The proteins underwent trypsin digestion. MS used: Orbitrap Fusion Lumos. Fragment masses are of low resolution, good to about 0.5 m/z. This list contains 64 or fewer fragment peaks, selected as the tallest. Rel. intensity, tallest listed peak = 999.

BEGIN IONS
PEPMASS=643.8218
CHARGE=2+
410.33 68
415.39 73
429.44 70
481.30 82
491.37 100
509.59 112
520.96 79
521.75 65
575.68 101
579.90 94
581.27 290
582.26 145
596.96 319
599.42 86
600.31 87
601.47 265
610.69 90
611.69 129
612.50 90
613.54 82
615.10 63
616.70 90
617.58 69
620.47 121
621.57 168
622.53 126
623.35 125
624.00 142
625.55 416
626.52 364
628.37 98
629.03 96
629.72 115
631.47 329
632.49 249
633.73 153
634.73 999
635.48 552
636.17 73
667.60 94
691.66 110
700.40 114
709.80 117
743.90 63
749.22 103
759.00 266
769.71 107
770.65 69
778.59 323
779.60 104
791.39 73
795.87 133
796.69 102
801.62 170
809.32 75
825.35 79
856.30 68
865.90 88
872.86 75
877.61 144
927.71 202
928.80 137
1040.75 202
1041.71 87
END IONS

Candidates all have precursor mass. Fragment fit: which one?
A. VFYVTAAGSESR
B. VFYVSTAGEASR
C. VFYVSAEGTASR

C
b and y ions matched to peaks: 8 for A, 8 for B and 11 for C.

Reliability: very strong, 98%
Fragment matches: 410.33 b3 | 491.37 y5 or b4-18 | 509.59 b4 | 520.96 y10^2 | 620.47 y6 | 634.73 p-18^2 | 667.60 b6 | 691.66 y7 | 778.59 y8 | 779.60 y8 M+1 | 877.61 y9 | 1040.75 y10 | 1041.71 y10 M+1